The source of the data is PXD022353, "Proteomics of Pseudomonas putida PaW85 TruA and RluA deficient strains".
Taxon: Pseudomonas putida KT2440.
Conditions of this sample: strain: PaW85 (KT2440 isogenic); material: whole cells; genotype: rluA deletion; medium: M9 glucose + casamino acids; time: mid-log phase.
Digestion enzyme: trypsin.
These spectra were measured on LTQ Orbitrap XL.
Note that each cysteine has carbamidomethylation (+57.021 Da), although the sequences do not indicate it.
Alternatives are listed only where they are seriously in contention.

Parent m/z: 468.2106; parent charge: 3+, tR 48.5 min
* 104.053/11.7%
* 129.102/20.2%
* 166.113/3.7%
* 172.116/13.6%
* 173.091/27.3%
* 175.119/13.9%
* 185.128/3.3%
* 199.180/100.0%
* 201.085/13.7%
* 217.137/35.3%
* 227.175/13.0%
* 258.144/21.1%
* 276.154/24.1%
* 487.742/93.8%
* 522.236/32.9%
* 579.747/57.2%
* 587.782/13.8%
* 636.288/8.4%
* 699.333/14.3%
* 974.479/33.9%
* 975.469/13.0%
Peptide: MIDAMHEDERR
Conf.: high, 99%
Chemical formula: C55H91N19O20S2
Monoisotopic mass: 1401.6129 Da
Explained intensity: 29%
Bonds covered: 5 of 10
Organism: Pseudomonas putida
Order taken from the database: A4-E9
Peak identities: M immonium at 104.05, y(2)(2+) at 166.11, y(1) at 175.12, a(2) at 217.14, y(8)(2+) at 522.24, y(9)(2+) at 579.75, y(10)(2+) at 636.29